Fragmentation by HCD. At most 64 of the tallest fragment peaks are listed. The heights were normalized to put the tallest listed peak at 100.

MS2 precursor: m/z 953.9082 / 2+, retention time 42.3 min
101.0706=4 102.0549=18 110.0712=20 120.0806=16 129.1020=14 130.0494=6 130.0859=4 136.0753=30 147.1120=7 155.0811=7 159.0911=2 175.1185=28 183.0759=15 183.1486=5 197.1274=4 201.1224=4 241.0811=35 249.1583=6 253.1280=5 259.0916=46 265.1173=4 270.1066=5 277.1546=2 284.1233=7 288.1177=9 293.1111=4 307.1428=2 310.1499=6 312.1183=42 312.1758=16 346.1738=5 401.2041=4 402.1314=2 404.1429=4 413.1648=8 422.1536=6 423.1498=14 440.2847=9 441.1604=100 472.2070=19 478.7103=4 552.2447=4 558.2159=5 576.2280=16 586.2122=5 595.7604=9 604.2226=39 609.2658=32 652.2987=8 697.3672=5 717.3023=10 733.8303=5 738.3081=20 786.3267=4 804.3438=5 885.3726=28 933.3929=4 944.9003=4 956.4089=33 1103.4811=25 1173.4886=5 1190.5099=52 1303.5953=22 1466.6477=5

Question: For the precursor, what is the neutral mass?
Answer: The value is 1905.802 Da, the product of (m/z − 1.00728) and 2.

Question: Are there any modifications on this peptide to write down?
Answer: Yes. Modification entry: cyclisation to pyroglutamate on the N-terminus and carbamidomethylation on C13.

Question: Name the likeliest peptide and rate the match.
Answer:
#1 [Gln->pyro-Glu]-QAEEYLSFAFEHC[Carbamidomethyl]HR (confidence 99%)

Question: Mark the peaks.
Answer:
  101.0706 imm. Q
  102.0549 imm. E
  110.0712 imm. H
  120.0806 imm. F
  136.0753 imm. Y
  155.0811 a2
  175.1185 y1
  183.0759 b2
  201.1224 int LS
  241.0811 int EE-H2O
  249.1583 int YL-CO
  259.0916 int EE
  265.1173 int EY-CO
  277.1546 int YL
  284.1233 a3
  293.1111 int EY
  312.1183 b3
  312.1758 y2
  404.1429 int EEY-H2O
  413.1648 a4
  422.1536 int EEY
  423.1498 b4-H2O
  441.1604 b4
  472.2070 y3
  478.7103 y7++
  552.2447 y8++
  576.2280 a5
  586.2122 b5-H2O
  595.7604 y9++
  604.2226 b5
  609.2658 y4
  652.2987 y10++
  717.3023 b6
  733.8303 y11++
  738.3081 y5
  786.3267 b7-H2O
  804.3438 b7
  885.3726 y6
  933.3929 b8-H2O
  944.9003 precursor-H2O++
  956.4089 y7
  1103.4811 y8
  1173.4886 y9-NH3
  1190.5099 y9
  1303.5953 y10
  1466.6477 y11

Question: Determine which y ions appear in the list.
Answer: y1, y2, y3, y4, y5, y6, y7, y8, y9, y10 and y11.

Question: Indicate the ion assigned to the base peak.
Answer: Ion: b4. m/z: 441.1604. Corresponds to the first 4 residues (QAEE), charge 1+.

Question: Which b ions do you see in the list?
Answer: b2, b3, b4, b5, b6 and b7.

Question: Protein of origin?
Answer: PCI domain-containing protein 2 (PCID2, Q5JVF3), residues 228 to 242.